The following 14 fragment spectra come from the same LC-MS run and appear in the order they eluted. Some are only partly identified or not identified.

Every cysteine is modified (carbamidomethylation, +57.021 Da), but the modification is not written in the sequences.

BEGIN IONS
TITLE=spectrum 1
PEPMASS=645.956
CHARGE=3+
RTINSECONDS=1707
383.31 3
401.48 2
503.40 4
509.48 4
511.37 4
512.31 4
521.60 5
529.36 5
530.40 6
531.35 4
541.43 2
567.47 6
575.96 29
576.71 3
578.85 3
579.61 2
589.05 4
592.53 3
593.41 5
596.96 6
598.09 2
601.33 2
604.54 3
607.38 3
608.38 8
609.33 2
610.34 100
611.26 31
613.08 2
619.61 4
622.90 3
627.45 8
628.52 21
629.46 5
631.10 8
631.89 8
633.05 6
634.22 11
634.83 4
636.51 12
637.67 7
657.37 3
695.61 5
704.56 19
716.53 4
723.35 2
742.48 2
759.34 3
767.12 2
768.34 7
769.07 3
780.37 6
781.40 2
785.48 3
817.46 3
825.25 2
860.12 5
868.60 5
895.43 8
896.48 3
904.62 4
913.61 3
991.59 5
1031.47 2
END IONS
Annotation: y(13)++ 704.56; y(9) or b(17)++ 895.43; y(6) 608.38; y(8) 780.37; b(5) 529.36; b(6) 657.37; b(7) 785.48; b(8) 913.61; y(6) isotope 609.33; y(7) 723.35; y(8) isotope 781.40
Potential peptides:
* SLSLQQQQQDGDN(deam)GDSSK (very likely, 90%)
Calculated monoisotopic mass: 1934.8454 Da

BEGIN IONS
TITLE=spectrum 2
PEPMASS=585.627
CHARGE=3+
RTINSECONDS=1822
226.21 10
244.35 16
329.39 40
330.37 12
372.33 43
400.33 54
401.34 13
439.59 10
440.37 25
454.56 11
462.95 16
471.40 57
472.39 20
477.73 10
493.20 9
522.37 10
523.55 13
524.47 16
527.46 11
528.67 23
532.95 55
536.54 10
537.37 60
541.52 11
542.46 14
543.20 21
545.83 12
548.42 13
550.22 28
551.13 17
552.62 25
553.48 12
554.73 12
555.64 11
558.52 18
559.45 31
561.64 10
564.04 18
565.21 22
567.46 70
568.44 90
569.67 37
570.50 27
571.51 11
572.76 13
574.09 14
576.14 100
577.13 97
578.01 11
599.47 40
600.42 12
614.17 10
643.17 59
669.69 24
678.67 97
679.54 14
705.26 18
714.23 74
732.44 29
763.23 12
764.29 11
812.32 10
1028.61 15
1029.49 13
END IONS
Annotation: b(13)++ 678.67; b(14)++ 714.23; b(12)++ 643.17; y(5) 471.40; y(4) 400.33; y(3) 329.39; y(6) 599.47; y(11)++ 543.20; y(5) isotope 472.39; y(4) isotope 401.34; b(10)++ 522.37
Potential peptides:
* KVQAEDEAN(deam)GLQAAPGR (toss-up, 45%)
* KVQ(deam)AEDEANGLQAAPGR (long shot, 5%)
* other (toss-up, 50%)
The doubt is over which residue is modified.

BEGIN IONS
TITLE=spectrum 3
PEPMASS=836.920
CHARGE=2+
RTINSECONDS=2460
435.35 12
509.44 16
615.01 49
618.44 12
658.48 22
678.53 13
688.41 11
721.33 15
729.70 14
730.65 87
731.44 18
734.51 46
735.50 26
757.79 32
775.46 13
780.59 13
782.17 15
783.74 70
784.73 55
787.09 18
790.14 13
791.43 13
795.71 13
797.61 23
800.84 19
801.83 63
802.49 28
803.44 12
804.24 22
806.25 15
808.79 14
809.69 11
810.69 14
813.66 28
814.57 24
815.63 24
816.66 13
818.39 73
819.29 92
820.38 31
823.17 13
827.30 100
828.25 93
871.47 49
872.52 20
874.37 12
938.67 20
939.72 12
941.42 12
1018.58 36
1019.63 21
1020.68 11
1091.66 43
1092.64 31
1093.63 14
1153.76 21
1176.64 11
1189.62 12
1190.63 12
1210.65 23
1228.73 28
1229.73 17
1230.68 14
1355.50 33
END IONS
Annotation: precursor-H2O++ 827.30; y(13)++ 730.65; y(10)++ 615.01; y(7) 871.47; y(6) 734.51; y(8) 1018.58; y(10) 1228.73; y(6) isotope 735.50; y(10)-H2O 1210.65; y(11)++ 658.48; y(8) isotope 1019.63; b(9) 938.67; y(7) isotope 872.52; y(10) isotope 1229.73; b(9) isotope 939.72
Potential peptides:
* LVGSSPIFHGCVNER via the M+1 peak (likely, 70%)
* other (long shot, 30%)

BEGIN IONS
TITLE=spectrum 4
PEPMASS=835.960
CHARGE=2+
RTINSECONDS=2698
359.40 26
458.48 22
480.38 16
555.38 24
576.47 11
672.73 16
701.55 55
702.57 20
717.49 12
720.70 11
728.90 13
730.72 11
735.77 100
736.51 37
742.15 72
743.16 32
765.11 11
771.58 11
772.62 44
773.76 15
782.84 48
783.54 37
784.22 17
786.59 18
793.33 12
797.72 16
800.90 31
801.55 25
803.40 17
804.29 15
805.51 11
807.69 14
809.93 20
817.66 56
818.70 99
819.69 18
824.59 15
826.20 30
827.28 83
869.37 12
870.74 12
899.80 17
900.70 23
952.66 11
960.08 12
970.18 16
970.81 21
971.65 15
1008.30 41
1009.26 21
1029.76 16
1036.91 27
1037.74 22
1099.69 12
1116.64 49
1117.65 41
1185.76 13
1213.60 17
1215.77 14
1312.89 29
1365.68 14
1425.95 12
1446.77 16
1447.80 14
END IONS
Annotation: precursor-H2O++ 827.28; y(6) 701.55; y(10) 1116.64; y(7) 772.62; y(10) isotope 1117.65; b(12) 1312.89; y(3) 359.40; b(5) 555.38; y(8) 900.70; y(4) 458.48; b(9) 970.81; y(6) isotope 702.57; b(11) 1213.60; b(8) 899.80; y(9) 1029.76; b(9) isotope 971.65; y(7) isotope 773.76; y(11) 1215.77; y(10)-NH3 1099.69; b(13) 1425.95; b(9)-H2O 952.66; b(7) 771.58
Potential peptides:
* ITQLVSEQANQ(deam)VLAR (toss-up, 55%)
* ITQLVSEQAN(deam)QVLAR (toss-up, 45%)
The doubt is over which residue is modified.

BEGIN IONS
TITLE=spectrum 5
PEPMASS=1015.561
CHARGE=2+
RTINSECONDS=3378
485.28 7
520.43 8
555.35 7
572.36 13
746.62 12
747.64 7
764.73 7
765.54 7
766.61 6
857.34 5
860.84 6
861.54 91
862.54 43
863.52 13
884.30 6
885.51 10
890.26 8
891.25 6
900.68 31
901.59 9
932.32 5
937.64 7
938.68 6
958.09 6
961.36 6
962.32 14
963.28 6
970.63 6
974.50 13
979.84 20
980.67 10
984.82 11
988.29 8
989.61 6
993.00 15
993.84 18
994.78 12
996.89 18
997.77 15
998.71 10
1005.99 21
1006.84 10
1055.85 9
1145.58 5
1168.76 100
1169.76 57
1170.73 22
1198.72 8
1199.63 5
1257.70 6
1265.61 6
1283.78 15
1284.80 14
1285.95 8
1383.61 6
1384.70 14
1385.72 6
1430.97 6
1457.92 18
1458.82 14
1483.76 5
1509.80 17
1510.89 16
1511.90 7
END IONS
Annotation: y(11) 1168.76; b(7) 861.54; y(11) isotope 1169.76; b(7) isotope 862.54; precursor-H2O++ 1005.99; b(13) 1457.92; y(14) 1509.80; y(14) isotope 1510.89; y(12) 1283.78; b(13) isotope 1458.82; y(12) isotope 1284.80; y(5) 572.36; b(8) 974.50; b(6) or y(14)-H2O++ 746.62; y(8) 885.51; y(10) 1055.85; b(4) 520.43; y(5)-NH3 555.35; y(16)++ 884.30; b(11) 1257.70
Potential peptides:
* VYTRPEDLGLLTVPATQR via the M+1 peak (near certain, 99%)
Calculated monoisotopic mass: 2028.1004 Da

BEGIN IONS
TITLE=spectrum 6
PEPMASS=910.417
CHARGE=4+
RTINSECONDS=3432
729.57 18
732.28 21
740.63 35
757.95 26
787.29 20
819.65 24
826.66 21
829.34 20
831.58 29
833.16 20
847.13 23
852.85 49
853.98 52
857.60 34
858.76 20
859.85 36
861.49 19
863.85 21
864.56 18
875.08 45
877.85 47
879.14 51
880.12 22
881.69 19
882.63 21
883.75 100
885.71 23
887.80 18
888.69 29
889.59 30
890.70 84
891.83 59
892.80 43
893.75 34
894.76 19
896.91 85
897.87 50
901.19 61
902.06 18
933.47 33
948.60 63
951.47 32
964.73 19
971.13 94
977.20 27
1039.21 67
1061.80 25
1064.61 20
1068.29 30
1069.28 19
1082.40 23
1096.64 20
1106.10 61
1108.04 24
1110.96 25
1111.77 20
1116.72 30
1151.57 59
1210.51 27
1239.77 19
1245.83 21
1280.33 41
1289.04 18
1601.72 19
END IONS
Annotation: y(18)++ 883.75; y(9) 948.60; b(16)++ 879.14; b(9) 951.47; b(21)++ 1116.72; y(17)-H2O++ 831.58; y(10) 1061.80; y(8) 819.65; b(24)++ 1245.83; y(24)+++ 826.66; b(10) 1064.61; b(31)-H2O++ 1601.72; b(25)++ 1289.04
Potential peptides:
* SDSSEGFLQLPHQDSQDSSSVGSNSLEDGQTLGTK via the M+1 peak (very likely, 85%)
* other (long shot, 15%)
Calculated monoisotopic mass: 3636.6300 Da

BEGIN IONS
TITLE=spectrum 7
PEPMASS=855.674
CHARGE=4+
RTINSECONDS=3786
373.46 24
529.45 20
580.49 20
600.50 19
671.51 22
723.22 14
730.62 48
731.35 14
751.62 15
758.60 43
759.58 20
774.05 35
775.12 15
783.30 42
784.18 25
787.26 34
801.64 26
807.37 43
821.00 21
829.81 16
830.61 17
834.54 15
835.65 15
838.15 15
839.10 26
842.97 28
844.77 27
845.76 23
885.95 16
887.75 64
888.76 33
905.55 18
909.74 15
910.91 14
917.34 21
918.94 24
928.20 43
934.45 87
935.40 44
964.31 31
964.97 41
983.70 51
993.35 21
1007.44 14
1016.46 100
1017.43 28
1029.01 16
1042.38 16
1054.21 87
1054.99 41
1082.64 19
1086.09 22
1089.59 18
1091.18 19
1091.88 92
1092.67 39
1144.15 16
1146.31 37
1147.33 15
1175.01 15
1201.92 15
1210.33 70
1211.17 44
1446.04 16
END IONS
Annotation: b(33)+++ 1091.88; b(32)+++ 1054.21; b(24)++ 1210.33; y(9) 887.75; b(30)+++ 983.70; y(8) 758.60; b(24)+++ 807.37; y(20)++ 928.20; b(14)++ 783.30; b(22)++ 1146.31; y(9) isotope 888.76; y(3) 373.46; y(7) 671.51; b(27)+++ 917.34; y(8) isotope 759.58; b(5) 580.49; y(5) 529.45; b(20)++ 1082.64; y(6) 600.50; b(29)++ 1446.04; b(23)++ 1175.01
Potential peptides:
* HTEVLPAEEEN(deam)DSLGTESSHGAGALESAAGVLIK (toss-up, 40%)
* HTEVLPAEEENDSLGTESSHGAGALESAAGVLIK via the M+1 peak (long shot, 20%)
* other (toss-up, 40%)
The extra dalton could be deamidation or an isotope peak.

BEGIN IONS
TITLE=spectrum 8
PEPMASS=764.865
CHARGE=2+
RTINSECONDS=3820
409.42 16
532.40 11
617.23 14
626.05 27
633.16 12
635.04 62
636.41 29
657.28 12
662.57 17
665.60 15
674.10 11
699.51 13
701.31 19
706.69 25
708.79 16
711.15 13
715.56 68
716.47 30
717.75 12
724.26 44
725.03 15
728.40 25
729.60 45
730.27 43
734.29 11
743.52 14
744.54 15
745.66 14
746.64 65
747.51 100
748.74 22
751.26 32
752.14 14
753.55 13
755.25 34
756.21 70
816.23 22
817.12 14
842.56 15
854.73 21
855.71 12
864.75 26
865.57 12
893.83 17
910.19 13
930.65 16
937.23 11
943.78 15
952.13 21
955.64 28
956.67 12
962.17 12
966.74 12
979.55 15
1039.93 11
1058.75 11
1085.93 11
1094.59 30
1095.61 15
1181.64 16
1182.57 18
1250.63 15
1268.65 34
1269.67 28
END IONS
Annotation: precursor-H2O++ 756.21; y(11)++ 635.04; y(11) 1268.65; y(9) 1094.59; y(5) 636.41; y(11) isotope 1269.67; y(3) 409.42; y(10) 1181.64; y(8) 979.55; b(11)-NH3 or y(11)-H2O 1250.63; y(9) isotope 1095.61; b(5)-H2O 532.40
Potential peptides:
* LFSSN(deam)DVENIFSR (near certain, 98%)
Calculated monoisotopic mass: 1527.7205 Da

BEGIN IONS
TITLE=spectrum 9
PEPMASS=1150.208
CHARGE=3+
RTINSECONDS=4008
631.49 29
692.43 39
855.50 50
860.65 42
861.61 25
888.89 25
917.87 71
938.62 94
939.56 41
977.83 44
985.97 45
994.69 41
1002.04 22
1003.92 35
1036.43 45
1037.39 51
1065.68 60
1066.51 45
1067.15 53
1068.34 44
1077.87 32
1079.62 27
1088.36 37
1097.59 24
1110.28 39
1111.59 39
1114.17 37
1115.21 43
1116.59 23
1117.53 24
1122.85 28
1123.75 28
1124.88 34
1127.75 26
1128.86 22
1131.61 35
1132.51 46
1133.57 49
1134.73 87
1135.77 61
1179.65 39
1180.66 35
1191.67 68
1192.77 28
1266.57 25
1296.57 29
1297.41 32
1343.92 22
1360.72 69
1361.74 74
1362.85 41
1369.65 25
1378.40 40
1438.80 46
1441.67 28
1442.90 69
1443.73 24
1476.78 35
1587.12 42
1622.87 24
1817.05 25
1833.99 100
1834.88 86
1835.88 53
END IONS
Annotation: b(19)++ 1134.73; b(24)++ 1442.90; b(20)++ 1191.67; y(9) 1065.68; y(7) 855.50; y(9) isotope 1066.51; b(23)++ 1378.40; y(6) 692.43; y(10) 1179.65; b(17)++ 1003.92; y(10) isotope 1180.66; b(22)++ 1296.57; y(12) 1441.67; y(27)+++ 1079.62; b(15)++ 888.89
Potential peptides:
* LPLM(ox)YSHPYSQITVETEFDNPIYETGETR via the M+2 peak (likely, 70%)
* LPLM(ox)YSHPYSQ(deam)ITVETEFDNPIYETGETR via the M+1 peak (long shot, 15%)
The extra dalton could be deamidation or an isotope peak.

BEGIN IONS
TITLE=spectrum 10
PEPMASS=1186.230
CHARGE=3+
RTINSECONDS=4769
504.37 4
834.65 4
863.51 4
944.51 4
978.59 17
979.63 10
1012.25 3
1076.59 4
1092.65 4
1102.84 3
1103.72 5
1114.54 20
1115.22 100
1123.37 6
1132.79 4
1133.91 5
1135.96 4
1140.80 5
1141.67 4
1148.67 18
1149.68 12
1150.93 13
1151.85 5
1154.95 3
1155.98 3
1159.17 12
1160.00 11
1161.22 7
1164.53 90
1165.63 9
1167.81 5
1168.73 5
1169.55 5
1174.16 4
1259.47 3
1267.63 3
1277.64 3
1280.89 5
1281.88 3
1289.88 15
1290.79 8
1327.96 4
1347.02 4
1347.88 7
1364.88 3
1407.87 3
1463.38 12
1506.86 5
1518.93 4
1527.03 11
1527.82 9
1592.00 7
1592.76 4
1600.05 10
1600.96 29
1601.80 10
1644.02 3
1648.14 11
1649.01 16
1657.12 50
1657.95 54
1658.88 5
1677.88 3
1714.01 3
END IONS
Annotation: b(28)++ 1657.12; b(27)++ 1600.96; y(10) 1148.67; y(8) 978.59; y(10) isotope 1149.68; b(25)++ 1463.38; b(26)++ 1527.03; b(14) 1600.05; b(23)++ 1347.88; b(19)++ 1140.80; y(7) 863.51; y(4) 504.37; b(18)++ 1076.59; b(7) 834.65; b(17)++ 1012.25; y(11) 1277.64
Potential peptides:
* ELHPDEIDTDSAYILFYEQQ(deam)GIDCAQFLPK (likely, 70%)
* ELHPDEIDTDSAYILFYEQ(deam)QGIDCAQFLPK (long shot, 10%)
* ELHPDEIDTDSAYILFYEQQGIDCAQ(deam)FLPK (long shot, 5%)
* ELHPDEIDTDSAYILFYEQQGIDCAQFLPK via the M+1 peak (long shot, 5%)

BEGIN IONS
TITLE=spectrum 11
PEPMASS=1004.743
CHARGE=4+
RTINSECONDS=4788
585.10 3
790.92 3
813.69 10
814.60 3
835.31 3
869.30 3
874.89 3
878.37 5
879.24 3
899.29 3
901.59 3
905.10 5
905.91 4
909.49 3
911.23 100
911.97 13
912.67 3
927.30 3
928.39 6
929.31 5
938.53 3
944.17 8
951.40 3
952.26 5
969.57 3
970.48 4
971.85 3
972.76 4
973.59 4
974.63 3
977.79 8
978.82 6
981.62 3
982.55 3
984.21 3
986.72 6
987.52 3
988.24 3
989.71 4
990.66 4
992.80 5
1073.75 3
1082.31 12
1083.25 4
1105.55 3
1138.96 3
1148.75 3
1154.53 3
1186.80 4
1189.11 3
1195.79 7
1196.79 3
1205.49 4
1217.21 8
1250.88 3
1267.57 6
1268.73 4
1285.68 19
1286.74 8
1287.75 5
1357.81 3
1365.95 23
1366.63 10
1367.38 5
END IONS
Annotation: y(23)+++ 911.23; y(23)++ 1365.95; b(13) 1285.68; y(18)++ 1082.31; y(14)++ or b(16)++ 813.69; b(13) isotope 1286.74
Potential peptides:
* ILTQVGDGTTSLVPGWN(deam)LFCTEPEPVTSFHCEVVPK (long shot, 25%)
* ILTQVGDGTTSLVPGWNLFCTEPEPVTSFHCEVVPK via the M+1 peak (long shot, 15%)
* other (toss-up, 60%)
The extra dalton could be deamidation or an isotope peak.

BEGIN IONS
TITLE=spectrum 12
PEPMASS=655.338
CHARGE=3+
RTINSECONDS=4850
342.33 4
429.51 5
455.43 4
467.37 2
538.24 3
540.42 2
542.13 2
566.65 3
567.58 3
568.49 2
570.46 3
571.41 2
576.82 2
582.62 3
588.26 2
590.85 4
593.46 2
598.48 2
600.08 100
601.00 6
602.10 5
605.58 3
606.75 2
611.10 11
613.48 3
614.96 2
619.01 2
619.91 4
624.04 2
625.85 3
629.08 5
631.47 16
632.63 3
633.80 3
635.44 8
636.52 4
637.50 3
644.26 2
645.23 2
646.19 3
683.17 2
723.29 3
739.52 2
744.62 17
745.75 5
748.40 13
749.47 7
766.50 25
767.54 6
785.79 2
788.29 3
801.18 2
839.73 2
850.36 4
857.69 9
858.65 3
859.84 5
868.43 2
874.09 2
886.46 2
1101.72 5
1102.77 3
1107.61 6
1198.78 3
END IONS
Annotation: y(10)++ 600.08; b(7) 766.50; y(6) 744.62; y(5) 631.47; b(7)-H2O 748.40; b(11)++ 611.10; y(7) 857.69; b(6)-H2O 635.44; b(7) isotope 767.54; b(10) 1107.61; y(6) isotope 745.75; y(9) 1101.72; b(6)-H2O isotope 636.52; y(7) isotope 858.65; y(5) isotope 632.63; y(10) 1198.78; y(9) isotope 1102.77; y(5)-H2O 613.48; b(4) 467.37
Potential peptides:
* AFM(ox)TADLPN(deam)ELIELLEK (very likely, 85%)
* other (long shot, 15%)
Calculated monoisotopic mass: 1962.9860 Da

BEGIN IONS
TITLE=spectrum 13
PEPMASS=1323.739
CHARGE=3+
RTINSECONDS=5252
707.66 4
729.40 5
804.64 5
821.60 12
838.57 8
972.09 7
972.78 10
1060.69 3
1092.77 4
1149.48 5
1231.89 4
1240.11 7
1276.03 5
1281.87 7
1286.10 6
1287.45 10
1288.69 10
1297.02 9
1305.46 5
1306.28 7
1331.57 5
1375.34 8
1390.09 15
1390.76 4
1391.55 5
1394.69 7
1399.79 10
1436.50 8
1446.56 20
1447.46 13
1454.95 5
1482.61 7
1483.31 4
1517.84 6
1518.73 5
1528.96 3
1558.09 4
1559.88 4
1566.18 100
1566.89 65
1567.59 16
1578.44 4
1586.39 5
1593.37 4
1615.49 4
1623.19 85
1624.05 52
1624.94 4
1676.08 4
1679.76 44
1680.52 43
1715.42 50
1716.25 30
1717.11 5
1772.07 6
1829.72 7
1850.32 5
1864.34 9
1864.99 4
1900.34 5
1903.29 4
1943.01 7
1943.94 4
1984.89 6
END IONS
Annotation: y(31)++ 1566.18; y(32)++ 1623.19; y(34)++ 1715.42; y(33)++ 1679.76; b(29)-H2O++ or y(28)++ 1446.56; y(27)++ 1390.09; b(8)-NH3 821.60; y(37)++ 1864.34; b(8) 838.57; y(19) 1943.01; y(19)++ 972.09; y(29)++ 1482.61; y(30)++ 1517.84; y(7) 729.40; y(15) 1559.88; y(19) isotope 1943.94
Potential peptides:
* IQANLAINPAALLPTVALQ(deam)IPGTKPVSSELAFPSSEPGR (likely, 80%)
* other (long shot, 20%)

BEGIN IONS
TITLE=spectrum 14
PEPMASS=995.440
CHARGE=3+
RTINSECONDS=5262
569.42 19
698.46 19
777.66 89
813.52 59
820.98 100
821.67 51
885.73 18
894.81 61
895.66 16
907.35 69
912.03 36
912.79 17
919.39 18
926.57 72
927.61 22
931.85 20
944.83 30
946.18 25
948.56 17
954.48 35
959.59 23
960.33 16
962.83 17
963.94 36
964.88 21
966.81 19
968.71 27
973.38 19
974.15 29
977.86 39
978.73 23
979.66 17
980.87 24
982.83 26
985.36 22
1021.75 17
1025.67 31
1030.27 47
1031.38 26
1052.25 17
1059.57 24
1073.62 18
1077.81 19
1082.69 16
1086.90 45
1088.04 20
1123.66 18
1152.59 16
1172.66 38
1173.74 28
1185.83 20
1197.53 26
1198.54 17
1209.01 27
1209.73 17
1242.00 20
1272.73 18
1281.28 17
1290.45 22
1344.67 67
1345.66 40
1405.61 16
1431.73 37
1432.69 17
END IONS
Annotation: y(14)++ 820.98; y(13)++ 777.66; y(7) 926.57; b(16)++ 907.35; b(11) 1344.67; y(15)++ 894.81; y(6) 813.52; b(18)++ 1030.27; b(19)++ 1086.90; b(11) isotope 1345.66; y(9) 1172.66; b(12) 1431.73; b(8) 954.48; y(8) 1025.67; y(9) isotope 1173.74; b(21)++ 1209.01; b(10) 1197.53; b(17)++ 980.87; y(7) isotope 927.61; b(22)++ 1290.45; y(5) 698.46; b(19)-H2O++ 1077.81; y(4) 569.42; b(12) isotope 1432.69; b(10) isotope 1198.54; b(22)-H2O++ 1281.28; y(19)++ 1152.59
Potential peptides:
* LN(deam)DSYSCLGWFSPGQVFVLDEYCAR (likely, 80%)
* other (long shot, 20%)

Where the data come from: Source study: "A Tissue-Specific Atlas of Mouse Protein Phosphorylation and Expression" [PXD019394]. The sample material stems from Mus musculus. Enzymatic digestion was performed using trypsin. Acquisition details: instrument LTQ Orbitrap, fragmentation CID. Fragment m/z values are accurate only to about 0.5.